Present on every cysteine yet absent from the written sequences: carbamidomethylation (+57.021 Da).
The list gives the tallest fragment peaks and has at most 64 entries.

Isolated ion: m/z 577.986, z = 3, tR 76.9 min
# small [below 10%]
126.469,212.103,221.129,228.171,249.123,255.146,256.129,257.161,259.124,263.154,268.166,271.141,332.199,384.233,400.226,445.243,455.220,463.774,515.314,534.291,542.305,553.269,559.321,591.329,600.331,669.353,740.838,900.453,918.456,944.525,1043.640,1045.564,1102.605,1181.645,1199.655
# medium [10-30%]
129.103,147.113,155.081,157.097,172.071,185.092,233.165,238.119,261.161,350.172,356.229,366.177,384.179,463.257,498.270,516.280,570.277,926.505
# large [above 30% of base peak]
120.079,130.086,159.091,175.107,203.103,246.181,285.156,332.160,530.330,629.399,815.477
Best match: TTFLAPGTQWVGNIVK (almost certain)
PTMs: none
Elemental formula: C81H126N20O22
Theoretical neutral mass: 1730.9356 Da
Share of listed intensity explained: 82%
Cleavages seen: 9 of 15
Fragment annotation:
120.079 → immonium F
129.103 → y1-H2O
130.086 → y1-NH3
147.113 → y1
155.081 → int(PG)
157.097 → int(VG)
159.091 → immonium W
172.071 → int(GN)
175.107 → a2
185.092 → b2-H2O
203.103 → b2
221.129 → int(TF-CO)
228.171 → y2-H2O
233.165 → int(FL-CO)
238.119 → int(PGT-H2O)
246.181 → y2
249.123 → int(TF)
256.129 → int(PGT)
261.161 → int(FL)
271.141 → int(VGN)
285.156 → int(GNI)
332.160 → b3-H2O
332.199 → int(FLA)
350.172 → b3
445.243 → b4-H2O
463.257 → b4
516.280 → b5-H2O
530.330 → y5
534.291 → b5
542.305 → y10-H2O^2+
629.399 → y6
815.477 → y7
900.453 → b9-NH3
926.505 → y8-NH3

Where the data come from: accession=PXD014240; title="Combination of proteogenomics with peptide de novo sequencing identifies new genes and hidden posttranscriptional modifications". Material from Sordaria macrospora was analysed. Sample conditions: strain: R19027 (wild type); genotype: wild type; genome: PRJNA391581; material: mycelium; time: 7 days; medium: BMM liquid medium; method: trypsin digestion, pH 8. The peptides result from digestion with trypsin.